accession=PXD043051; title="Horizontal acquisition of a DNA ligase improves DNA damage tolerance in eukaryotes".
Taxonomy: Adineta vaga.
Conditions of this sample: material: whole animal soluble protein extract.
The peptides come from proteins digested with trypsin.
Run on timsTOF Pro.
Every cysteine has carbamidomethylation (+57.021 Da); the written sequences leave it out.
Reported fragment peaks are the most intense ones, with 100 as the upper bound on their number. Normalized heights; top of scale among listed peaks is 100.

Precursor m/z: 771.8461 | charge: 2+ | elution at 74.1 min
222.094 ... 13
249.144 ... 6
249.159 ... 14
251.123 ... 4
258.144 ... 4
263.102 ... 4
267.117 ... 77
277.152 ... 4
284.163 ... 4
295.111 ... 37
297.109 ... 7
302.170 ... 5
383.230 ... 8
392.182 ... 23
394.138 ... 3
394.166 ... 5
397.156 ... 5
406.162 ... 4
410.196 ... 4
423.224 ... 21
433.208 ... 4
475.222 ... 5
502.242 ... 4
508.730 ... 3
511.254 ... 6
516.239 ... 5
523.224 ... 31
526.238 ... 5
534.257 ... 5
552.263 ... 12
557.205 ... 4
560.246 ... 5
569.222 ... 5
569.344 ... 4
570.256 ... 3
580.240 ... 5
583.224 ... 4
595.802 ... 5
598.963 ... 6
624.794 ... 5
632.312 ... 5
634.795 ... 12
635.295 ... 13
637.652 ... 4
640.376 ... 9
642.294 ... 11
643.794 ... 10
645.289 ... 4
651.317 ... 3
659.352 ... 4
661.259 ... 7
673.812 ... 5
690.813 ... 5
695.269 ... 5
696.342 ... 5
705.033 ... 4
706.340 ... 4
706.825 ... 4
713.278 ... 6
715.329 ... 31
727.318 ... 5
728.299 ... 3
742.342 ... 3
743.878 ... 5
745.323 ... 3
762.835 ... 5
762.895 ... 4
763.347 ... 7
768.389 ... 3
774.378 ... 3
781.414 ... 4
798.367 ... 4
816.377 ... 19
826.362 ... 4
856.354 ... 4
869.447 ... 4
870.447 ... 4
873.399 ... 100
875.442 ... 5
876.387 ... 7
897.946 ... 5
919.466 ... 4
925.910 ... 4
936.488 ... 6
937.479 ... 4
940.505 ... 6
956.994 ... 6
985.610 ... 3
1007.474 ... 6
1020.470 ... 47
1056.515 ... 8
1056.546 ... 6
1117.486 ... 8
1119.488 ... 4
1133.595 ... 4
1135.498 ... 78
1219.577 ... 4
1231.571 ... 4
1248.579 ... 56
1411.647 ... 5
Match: MYIDFGTYEFEK
Probability correct: 99%
Elemental formula: C73H99N13O22S; Calculated mass: 1541.6748 Da; Error: +1.8 ppm; Matched intensity: 61%; Cleavages seen: 9 of 11; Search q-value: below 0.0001; Observed mass: 1541.678 Da
Marked peaks: 249.159 (internal YI-CO), 258.144 (y(2)-H2O), 263.102 (internal DF), 267.117 (a(2)), 277.152 (internal YI), 295.111 (b(2)), 392.182 (internal YID), 406.162 (internal EFE), 423.224 (y(3)), 433.208 (internal IDFG), 523.224 (b(4)), 534.257 (y(4)-H2O), 552.263 (y(4)), 569.222 (internal YEFE), 624.794 (y(10) 2+), 715.329 (y(5)), 727.318 (b(6)), 762.835 (parent-H2O 2+), 798.367 (y(6)-H2O), 816.377 (y(6)), 873.399 (y(7)), 1020.470 (y(8)), 1117.486 (y(9)-H2O), 1135.498 (y(9)), 1248.579 (y(10)), 1411.647 (y(11))